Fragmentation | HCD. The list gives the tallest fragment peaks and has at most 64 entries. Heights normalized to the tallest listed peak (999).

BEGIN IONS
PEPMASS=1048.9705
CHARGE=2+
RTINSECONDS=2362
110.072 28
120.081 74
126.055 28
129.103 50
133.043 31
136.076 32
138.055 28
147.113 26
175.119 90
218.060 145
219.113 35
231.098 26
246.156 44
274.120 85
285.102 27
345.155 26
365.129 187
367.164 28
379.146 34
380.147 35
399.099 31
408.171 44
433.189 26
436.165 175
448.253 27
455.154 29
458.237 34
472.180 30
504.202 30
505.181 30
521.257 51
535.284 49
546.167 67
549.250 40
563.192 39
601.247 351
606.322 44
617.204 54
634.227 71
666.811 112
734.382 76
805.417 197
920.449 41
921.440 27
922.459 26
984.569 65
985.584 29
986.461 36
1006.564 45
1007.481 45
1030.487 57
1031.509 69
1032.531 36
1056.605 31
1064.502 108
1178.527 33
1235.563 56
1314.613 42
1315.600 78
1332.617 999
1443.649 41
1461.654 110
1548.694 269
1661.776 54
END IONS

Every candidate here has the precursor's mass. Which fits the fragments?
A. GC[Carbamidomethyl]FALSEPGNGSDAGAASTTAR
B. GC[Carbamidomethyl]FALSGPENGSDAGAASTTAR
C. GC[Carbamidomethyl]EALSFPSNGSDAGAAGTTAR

A, sequence GC[Carbamidomethyl]FALSEPGNGSDAGAASTTAR. A count of matched b and y ions gives 20 for A, 18 for B and 7 for C.

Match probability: 0.99
Assigned peaks:
y1 +R: 175.119
y2 +A: 246.156
y4 +TT: 448.253
y5 +S: 535.284
y6 +A: 606.322
y8 +GA: 734.382
y9 +A: 805.417
y10 +D: 920.449
y11 +S: 1007.481
y12 +G: 1064.502
y14 +GN: 1235.563
y15 +P: 1332.617
y15(2+): 666.811
y16 +E: 1461.654
y17 +S: 1548.694
y18 +L: 1661.776
b2 +GC[Carbamidomethyl]: 218.060
b3 +F: 365.129
b4 +A: 436.165
b5 +L: 549.250
y15-H2O: 1314.613
y15-NH3: 1315.600
y16-H2O: 1443.649
a4: 408.171
a5: 521.257
internal FA: 219.113
internal C[Carbamidomethyl]FA: 379.146
Imm-F: 120.081
Imm-C(cam): 133.043